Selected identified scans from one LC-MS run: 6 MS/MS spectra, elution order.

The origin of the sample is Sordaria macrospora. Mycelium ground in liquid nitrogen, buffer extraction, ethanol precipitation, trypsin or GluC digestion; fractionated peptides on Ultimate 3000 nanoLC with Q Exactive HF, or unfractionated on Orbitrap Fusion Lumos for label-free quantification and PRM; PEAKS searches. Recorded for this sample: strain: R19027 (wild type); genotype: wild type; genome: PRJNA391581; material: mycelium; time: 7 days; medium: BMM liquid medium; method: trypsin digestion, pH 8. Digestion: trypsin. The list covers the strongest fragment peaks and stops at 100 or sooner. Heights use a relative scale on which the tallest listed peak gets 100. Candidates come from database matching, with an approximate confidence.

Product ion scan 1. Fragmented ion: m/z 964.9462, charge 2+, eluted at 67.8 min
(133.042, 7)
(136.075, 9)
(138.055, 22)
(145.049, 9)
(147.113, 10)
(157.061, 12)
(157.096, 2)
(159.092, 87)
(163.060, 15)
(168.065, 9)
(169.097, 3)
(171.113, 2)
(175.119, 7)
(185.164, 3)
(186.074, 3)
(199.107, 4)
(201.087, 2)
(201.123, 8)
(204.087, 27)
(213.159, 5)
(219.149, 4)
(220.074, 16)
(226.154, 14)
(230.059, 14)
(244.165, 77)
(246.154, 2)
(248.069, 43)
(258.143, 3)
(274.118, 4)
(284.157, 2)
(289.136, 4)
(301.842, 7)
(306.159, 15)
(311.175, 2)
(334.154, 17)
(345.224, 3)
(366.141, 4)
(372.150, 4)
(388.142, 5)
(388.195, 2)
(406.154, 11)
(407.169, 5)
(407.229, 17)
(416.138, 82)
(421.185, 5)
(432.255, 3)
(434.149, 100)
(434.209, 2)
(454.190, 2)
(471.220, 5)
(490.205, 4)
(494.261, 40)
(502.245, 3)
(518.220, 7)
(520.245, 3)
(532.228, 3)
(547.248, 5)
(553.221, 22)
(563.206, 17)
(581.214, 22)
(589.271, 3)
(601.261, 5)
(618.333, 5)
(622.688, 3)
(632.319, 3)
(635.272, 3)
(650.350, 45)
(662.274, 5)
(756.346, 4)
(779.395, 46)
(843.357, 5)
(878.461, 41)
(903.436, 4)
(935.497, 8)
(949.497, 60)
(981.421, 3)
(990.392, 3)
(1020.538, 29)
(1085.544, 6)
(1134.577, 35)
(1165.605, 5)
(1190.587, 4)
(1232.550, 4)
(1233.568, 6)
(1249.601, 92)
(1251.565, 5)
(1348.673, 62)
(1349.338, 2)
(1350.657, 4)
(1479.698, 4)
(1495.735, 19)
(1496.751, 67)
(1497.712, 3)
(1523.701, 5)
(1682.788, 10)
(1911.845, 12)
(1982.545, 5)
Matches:
1. C[Carbamidomethyl]SWFVDNAAVEGVSYPK | very high
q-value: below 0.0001
Protein: 6-phosphogluconolactonase (SMACR_00174, A0A8S8ZIU3)
Species: Sordaria macrospora
Ions assigned: 434.149 [b3] | 1249.601 [y12] | 159.092 [W immonium] | 416.138 [b3-18] | 244.165 [y2] | 1348.673 [y13] | 949.497 [y9] | 779.395 [y7] | 650.350 [y6] | 248.069 [b2] | 878.461 [y8] | 494.261 [y4] | 1134.577 [y11] | 1020.538 [y10] | 581.214 [b4] | 553.221 [a4] | 1495.735 [y14] | 334.154 [internal WF] | 407.229 [y3] | 563.206 [b4-18] | 220.074 [a2] | 306.159 [internal WF-28] | 226.154 [y2-18] | 230.059 [b2-18] | 406.154 [a3] | 147.113 [y1] | 136.075 [Y immonium] | 133.042 [a1] | 421.185 [internal SWF] | 662.274 [b5-18] | 274.118 [internal SW] | 372.150 [internal DNAA] | 171.113 [internal AV] | 157.096 [internal GV]

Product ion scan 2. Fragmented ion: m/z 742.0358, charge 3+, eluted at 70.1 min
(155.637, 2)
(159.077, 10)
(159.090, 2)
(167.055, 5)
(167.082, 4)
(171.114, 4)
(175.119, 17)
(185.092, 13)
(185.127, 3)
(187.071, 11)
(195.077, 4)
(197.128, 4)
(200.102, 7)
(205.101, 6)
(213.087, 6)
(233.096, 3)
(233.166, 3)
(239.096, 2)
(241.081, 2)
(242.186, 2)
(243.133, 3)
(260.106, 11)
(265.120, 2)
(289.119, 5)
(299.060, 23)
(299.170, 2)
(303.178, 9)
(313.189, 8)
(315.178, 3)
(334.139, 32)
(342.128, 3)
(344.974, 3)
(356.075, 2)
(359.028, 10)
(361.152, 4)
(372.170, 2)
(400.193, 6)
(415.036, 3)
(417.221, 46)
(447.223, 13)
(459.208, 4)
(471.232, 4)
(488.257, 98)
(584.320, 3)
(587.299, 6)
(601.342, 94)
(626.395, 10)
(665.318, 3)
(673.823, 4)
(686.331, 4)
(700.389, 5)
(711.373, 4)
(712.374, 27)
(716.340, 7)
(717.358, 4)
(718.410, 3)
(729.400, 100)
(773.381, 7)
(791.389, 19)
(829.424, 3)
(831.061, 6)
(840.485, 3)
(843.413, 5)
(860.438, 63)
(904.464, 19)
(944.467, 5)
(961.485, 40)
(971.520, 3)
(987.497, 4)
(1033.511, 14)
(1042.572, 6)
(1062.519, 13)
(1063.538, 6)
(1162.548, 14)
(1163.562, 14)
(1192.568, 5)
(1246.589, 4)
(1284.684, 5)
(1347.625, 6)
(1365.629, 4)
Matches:
1. DAFLKSEIEETTMQLANQR | very high
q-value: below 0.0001
Protein: Structural maintenance of chromosomes protein (SMACR_01999, A0A8S8ZS30)
Species: Sordaria macrospora
Ions assigned: 729.400 [y6] | 488.257 [y4] | 601.342 [y5] | 860.438 [y7] | 417.221 [y3] | 961.485 [y8] | 334.139 [b3] | 712.374 [y6-17] | 791.389 [b7] | 904.464 [b8] | 175.119 [y1] | 1033.511 [b9] | 1162.548 [b10] | 447.223 [b4] | 187.071 [b2] | 260.106 [internal MQ] | 159.077 [a2] | 303.178 [y2] | 773.381 [b7-18] | 205.101 [internal TM-28] | 400.193 [y3-17] | 1347.625 [b12-17] | 843.413 [y7-17] | 944.467 [y8-17] | 717.358 [y12^2] | 1246.589 [b11-17] | 471.232 [y4-17] | 673.823 [b12-18^2] | 459.208 [internal SEIE] | 361.152 [internal TMQ] | 233.096 [internal TM] | 185.127 [internal LA] | 243.133 [internal EI] | 584.320 [y5-17] | 299.170 [internal LAN] | 242.186 [internal LK]

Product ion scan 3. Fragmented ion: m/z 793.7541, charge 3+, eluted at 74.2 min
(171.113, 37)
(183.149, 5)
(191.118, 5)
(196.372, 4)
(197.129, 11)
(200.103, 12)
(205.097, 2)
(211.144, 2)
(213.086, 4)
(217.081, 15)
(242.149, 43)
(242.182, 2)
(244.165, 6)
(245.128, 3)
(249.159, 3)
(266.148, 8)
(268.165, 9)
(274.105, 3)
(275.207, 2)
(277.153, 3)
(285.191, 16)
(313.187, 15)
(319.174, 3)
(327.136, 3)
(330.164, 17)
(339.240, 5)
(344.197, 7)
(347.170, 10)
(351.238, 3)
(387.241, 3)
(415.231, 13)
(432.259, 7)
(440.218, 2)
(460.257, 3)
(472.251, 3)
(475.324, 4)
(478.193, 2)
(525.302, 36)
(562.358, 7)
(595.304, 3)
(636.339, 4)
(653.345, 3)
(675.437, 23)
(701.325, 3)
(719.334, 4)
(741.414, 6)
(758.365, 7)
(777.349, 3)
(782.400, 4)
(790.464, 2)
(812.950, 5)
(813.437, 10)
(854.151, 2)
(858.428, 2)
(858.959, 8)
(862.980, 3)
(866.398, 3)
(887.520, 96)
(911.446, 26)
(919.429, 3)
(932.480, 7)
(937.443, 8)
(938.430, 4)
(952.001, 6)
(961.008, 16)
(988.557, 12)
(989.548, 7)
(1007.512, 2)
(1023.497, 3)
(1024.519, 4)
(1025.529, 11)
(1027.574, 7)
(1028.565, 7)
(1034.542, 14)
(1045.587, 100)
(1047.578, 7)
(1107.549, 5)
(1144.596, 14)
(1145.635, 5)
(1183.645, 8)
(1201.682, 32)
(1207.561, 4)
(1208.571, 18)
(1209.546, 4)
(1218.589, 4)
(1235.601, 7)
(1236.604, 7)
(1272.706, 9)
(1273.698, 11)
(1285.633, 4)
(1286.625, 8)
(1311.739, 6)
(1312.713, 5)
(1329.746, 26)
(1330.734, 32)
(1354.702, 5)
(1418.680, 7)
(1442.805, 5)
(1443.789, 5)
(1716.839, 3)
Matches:
1. LGAAFGFGSELGAGVGTPDLSSLKK | very high
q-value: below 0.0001
Protein: Exo-1,4-beta-D-glucosaminidase (SMACR_05835, A0A8S8ZJT7)
Species: Sordaria macrospora
Ions assigned: 1045.587 [y10] | 887.520 [y8] | 242.149 [b3] | 171.113 [b2] | 1201.682 [y12] | 1329.746 [y14] | 675.437 [y6] | 285.191 [a4] | 313.187 [b4] | 200.103 [internal GAA] | 988.557 [y9] | 1025.529 [y21-17^2] | 347.170 [internal GAAF] | 1272.706 [y13] | 937.443 [b10] | 1236.604 [b14 iso1] | 1028.565 [y10-17] | 432.259 [a5] | 1027.574 [y10-18] | 562.358 [y5] | 1235.601 [b14] | 952.001 [y20-17^2] | 1311.739 [y14-18] | 1107.549 [b12] | 1312.713 [y14-17] | 1442.805 [y15] | 475.324 [y4] | 213.086 [internal PD] | 460.257 [b5] | 919.429 [b10-18] | 274.105 [internal GSE] | 790.464 [y7] | 275.207 [y2] | 205.097 [internal FG]
Looks chimeric with: TDLYYVPLKNFIEEQPPSPK (3+, m/z 793.41): 217.081 [b2] | 244.165 [y2] | 330.164 [b3] | 525.302 [y5] | 782.400 [y7] | 911.446 [y8] | 1285.633 [y11] | 1354.702 [b11]

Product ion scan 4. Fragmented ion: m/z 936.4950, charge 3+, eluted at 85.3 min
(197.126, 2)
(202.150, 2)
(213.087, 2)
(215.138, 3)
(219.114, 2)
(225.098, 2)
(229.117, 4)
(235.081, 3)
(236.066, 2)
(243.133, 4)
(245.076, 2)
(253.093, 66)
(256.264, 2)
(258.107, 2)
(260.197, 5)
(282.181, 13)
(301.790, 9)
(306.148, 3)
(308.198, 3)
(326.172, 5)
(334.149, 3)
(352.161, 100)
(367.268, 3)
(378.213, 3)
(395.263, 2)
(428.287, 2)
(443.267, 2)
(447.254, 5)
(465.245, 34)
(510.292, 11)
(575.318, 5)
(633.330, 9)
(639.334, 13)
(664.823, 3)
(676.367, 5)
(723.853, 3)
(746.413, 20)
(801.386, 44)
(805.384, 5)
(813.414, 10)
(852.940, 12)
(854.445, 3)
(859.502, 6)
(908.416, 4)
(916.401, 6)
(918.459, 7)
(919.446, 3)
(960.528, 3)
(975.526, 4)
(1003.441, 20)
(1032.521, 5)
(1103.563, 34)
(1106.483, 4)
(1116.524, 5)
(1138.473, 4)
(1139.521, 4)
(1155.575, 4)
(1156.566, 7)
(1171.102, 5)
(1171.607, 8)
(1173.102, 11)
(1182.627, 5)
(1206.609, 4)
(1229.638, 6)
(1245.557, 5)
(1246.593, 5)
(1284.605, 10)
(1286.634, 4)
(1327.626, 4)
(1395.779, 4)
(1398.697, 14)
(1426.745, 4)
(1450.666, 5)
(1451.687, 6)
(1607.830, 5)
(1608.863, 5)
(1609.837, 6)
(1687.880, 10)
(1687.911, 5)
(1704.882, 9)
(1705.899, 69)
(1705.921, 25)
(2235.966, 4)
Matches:
1. DHVLPALIDEPPILEDQVHTWEIK | very high
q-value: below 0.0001
Protein: ubiquitinyl hydrolase 1 (SMACR_02643, A0A8S9A397)
Species: Sordaria macrospora
Ions assigned: 352.161 [b3] | 253.093 [b2] | 1103.563 [b10] | 465.245 [b4] | 746.413 [b7] | 282.181 [internal LPA] | 639.334 [internal PALIDE] | 852.940 [y14^2] | 510.292 [internal PALID] | 1284.605 [y10] | 1687.880 [y14-17] | 813.414 [y6] | 1704.882 [y14] | 633.330 [b6] | 859.502 [b8] | 260.197 [y2] | 575.318 [y4] | 676.367 [y5] | 1607.830 [y13] | 1182.627 [b11-18] | 229.117 [internal ID] | 1155.575 [y9] | 243.133 [internal LE] | 334.149 [b3-18] | 235.081 [b2-18] | 215.138 [internal LE-28] | 308.198 [internal PPI] | 245.076 [internal DE] | 395.263 [internal LPAL] | 225.098 [a2]

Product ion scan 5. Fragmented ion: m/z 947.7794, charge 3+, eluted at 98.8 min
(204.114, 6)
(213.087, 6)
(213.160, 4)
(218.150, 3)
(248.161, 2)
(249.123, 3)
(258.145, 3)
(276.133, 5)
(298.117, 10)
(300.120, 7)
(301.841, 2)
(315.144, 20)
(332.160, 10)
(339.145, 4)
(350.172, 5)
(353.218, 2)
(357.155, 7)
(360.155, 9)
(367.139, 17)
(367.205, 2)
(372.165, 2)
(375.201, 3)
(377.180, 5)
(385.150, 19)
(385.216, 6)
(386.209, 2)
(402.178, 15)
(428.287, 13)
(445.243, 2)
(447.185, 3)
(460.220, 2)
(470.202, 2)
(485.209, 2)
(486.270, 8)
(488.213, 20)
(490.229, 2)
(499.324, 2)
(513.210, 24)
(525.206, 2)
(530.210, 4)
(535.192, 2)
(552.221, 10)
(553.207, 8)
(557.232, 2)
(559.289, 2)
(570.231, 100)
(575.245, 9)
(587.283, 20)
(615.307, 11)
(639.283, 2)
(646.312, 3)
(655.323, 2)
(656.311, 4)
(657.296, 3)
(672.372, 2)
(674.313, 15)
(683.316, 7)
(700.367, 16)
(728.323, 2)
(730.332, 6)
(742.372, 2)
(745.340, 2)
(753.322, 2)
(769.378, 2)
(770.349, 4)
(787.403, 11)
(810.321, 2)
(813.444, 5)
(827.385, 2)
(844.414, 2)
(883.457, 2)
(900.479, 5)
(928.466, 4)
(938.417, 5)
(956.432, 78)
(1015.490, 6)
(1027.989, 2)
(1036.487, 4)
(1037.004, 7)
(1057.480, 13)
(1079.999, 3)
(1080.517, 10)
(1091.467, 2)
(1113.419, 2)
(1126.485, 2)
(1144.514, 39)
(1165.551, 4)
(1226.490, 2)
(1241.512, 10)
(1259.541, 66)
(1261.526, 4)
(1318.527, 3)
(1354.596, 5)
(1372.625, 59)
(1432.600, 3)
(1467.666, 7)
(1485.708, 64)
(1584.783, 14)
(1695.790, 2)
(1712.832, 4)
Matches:
1. [Gln->pyro-Glu]-QSWQGLSPDFQVLLDSTPEDETHTK | very high
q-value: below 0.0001
Protein: FAD-binding domain-containing protein (SMACR_06900, A0A8S8ZUA5)
Species: Sordaria macrospora
Ions assigned: 570.231 [b5] | 956.432 [y8] | 1259.541 [y11] | 1485.708 [y13] | 1372.625 [y12] | 1144.514 [y10] | 513.210 [b4] | 488.213 [internal PDFQ] | 315.144 [internal WQ] | 587.283 [internal PDFQV] | 385.150 [b3] | 367.139 [b3-18] | 700.367 [internal PDFQVL] | 402.178 [internal SWQ] | 1584.783 [y14] | 1057.480 [y9] | 615.307 [y5] | 552.221 [b5-18] | 360.155 [internal PDF] | 553.207 [b5-17] | 486.270 [y4] | 357.155 [a3] | 300.120 [internal SPD] | 683.316 [b6] | 385.216 [y3] | 730.332 [y6] | 213.087 [internal PD] | 276.133 [internal FQ] | 938.417 [y8-18] | 770.349 [b7] | 1712.832 [y15] | 1036.487 [y18^2] | 213.160 [internal VL] | 447.185 [internal SPDF] | 375.201 [internal FQV] | 258.145 [internal GLS] | 1027.989 [y18-17^2] | 367.205 [y3-18] | 470.202 [y8-17^2] | 655.323 [a6] | 490.229 [internal DFQV] | 372.165 [internal WQG] | 753.322 [b7-17] | 248.161 [y2]

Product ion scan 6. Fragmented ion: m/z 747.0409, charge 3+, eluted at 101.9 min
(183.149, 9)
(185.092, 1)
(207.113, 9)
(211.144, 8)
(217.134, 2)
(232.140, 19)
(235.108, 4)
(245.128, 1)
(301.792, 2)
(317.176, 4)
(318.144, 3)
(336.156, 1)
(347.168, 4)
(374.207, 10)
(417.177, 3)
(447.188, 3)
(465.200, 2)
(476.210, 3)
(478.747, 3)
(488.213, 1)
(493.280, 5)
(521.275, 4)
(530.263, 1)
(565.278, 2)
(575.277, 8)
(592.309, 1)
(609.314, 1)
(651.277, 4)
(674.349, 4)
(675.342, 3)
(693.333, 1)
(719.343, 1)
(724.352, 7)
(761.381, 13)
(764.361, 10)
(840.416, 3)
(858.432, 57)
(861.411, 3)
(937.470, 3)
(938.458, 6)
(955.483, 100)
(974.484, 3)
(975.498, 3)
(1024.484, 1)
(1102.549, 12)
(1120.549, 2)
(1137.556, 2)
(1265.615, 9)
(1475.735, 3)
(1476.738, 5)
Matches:
1. AYTEWLPIYFPPSVVEDGR | very high
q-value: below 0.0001
Protein: Macro domain-containing protein (SMACR_03037, A0A8S8ZV40)
Species: Sordaria macrospora
Ions assigned: 955.483 [y9] | 858.432 [y8] | 232.140 [y2] | 761.381 [y7] | 1102.549 [y10] | 764.361 [b6] | 374.207 [internal PIY] | 1265.615 [y11] | 183.149 [internal LP-28] | 207.113 [a2] | 575.277 [y5] | 211.144 [internal LP] | 938.458 [y9-17] | 235.108 [b2] | 651.277 [b5] | 674.349 [y6] | 347.168 [y3] | 521.275 [internal PIYF] | 447.188 [b4-18] | 476.210 [y4] | 861.411 [b7] | 974.484 [b8] | 417.177 [internal TEW] | 840.416 [y8-18] | 318.144 [b3-18] | 1475.735 [y13] | 937.470 [y9-18] | 217.134 [internal FP-28] | 1137.556 [b9] | 465.200 [b4] | 336.156 [b3] | 530.263 [internal TEWL] | 245.128 [internal FP] | 185.092 [internal PS]